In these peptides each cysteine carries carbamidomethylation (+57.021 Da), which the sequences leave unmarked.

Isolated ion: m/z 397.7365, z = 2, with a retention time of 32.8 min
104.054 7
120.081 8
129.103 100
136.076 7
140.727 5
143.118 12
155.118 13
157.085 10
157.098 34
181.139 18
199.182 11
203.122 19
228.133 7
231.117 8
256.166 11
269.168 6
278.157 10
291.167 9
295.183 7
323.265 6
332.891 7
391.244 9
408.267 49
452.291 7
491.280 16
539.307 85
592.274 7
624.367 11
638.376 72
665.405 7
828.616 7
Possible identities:
  GVVMLNR[Label:13C(6)], 0.99
Mods: a heavy SILAC label on R7
Precursor mass error: +1.1 ppm
Explained intensity: 75%
Bond coverage: 5 of 6
Protein match: Tyrosine-protein phosphatase non-receptor type 1 (PTPN1, P18031)
Measured neutral mass: 793.458 Da
Order taken from the database: G1-V2
Fragment matches:
y1: 181.14
y2: 295.18
y3: 408.27
y4: 539.31
y5: 638.38
b2: 157.10
b3: 256.17
y2-NH3: 278.16
y3-NH3: 391.24
a2: 129.10
internal-VM-CO: 203.12
internal-LN: 228.13
internal-VM: 231.12
Imm-M: 104.05

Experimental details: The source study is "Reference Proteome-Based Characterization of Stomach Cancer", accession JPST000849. Source organism: Homo sapiens. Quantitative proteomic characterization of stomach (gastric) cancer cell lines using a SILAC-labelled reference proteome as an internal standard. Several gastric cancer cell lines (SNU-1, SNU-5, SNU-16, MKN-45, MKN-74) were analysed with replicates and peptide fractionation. Sample details: strain: SNU-5; material: cells; health: stomach cancer; fraction: fraction 7. Digestion of the proteins employed trypsin. Peptides were fragmented with HCD and the spectra were recorded on Q Exactive.